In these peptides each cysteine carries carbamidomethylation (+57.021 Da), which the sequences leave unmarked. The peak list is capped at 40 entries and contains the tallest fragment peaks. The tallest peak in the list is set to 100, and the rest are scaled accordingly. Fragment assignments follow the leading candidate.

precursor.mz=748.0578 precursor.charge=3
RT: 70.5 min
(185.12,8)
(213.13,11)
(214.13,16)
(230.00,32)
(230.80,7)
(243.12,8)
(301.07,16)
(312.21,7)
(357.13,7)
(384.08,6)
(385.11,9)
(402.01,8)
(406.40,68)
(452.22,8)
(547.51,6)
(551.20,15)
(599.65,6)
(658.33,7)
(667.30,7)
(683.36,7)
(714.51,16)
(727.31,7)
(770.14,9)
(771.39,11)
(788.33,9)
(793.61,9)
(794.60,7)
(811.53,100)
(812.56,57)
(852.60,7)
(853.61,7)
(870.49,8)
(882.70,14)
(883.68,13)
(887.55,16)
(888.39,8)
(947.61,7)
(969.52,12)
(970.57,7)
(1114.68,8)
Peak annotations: 714.51 is y7 | 811.53 is y8 | 406.40 is y8^2 | 882.70 is y9 | 969.52 is y10 | 230.00 is b2 | 301.07 is b3 | 402.01 is b4 | 788.33 is b8 | 887.55 is b9 | 243.12 is y2-H2O | 213.13 is b2-NH3 | 384.08 is b4-H2O | 385.11 is b4-NH3 | 658.33 is b7-NH3 | 771.39 is b8-NH3 | 812.56 is y8 isotope | 888.39 is b9 isotope | 970.57 is y10 isotope
Candidate: DNATTTALVLESGSAPPASVVNK
Conf.: 0.90
PTMs: none; Monoisotopic mass: 2241.1489 Da; Mass error: +1.2 ppm; Matched intensity: 70%; Bonds covered: 9 of 22; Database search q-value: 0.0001; Protein: Methenyltetrahydromethanopterin cyclohydrolase (mch, A0A1P8QVI0); Residues: 138-160; Taxon: Methylorubrum extorquens

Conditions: The sample under study is from Methylorubrum extorquens PA1. Protease: trypsin. MS2 spectra: HCD, acquired on Orbitrap Fusion. MS2 resolution: low (0.5 m/z tolerance).